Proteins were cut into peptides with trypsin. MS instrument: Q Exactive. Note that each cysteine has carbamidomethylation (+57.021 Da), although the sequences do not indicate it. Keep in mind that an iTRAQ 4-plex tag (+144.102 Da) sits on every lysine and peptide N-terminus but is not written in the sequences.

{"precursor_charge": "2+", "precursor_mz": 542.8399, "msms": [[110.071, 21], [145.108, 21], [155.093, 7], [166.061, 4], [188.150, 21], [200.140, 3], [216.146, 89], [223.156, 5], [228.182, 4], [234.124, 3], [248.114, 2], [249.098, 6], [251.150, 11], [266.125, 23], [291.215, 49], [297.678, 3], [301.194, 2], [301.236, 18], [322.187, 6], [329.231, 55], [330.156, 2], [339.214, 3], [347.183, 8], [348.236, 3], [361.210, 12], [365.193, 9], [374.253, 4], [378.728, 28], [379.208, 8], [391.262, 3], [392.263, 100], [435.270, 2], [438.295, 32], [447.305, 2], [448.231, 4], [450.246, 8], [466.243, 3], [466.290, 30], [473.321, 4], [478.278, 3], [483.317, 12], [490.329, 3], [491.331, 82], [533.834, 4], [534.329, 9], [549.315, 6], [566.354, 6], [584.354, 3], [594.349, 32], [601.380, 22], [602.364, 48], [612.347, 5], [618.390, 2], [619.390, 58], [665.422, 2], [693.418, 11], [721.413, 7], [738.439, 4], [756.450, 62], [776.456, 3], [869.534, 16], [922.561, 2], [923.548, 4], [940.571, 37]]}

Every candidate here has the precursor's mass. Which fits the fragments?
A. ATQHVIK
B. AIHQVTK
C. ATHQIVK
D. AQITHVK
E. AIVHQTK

Best fit: B
Looking at matched b and y ions, we get 4 for A, 14 for B, 4 for C, 4 for D and 9 for E.

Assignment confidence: very high
Fragment annotation: 291.22 [y1]; 392.26 [y2]; 491.33 [y3]; 619.39 [y4]; 756.45 [y5]; 378.73 [y5^2]; 869.53 [y6]; 435.27 [y6^2]; 216.15 [b1]; 329.23 [b2]; 466.29 [b3]; 594.35 [b4]; 297.68 [b4^2]; 693.42 [b5]; 374.25 [y2-H2O]; 473.32 [y3-H2O]; 601.38 [y4-H2O]; 602.36 [y4-NH3]; 301.19 [y4-H2O^2]; 738.44 [y5-H2O]; 776.46 [b6-H2O]; 188.15 [a1]; 301.24 [a2]; 438.30 [a3]; 566.35 [a4]; 665.42 [a5]; 533.83 [precursor-H2O^2]; 534.33 [precursor-NH3^2]; 223.16 [internal IH-CO]; 251.15 [internal IH]; 266.13 [internal HQ]; 365.19 [internal HQV]; 379.21 [internal IHQ]; 466.24 [internal HQVT]; 478.28 [internal IHQV]; 110.07 [immonium H]; 145.11 [whole tag]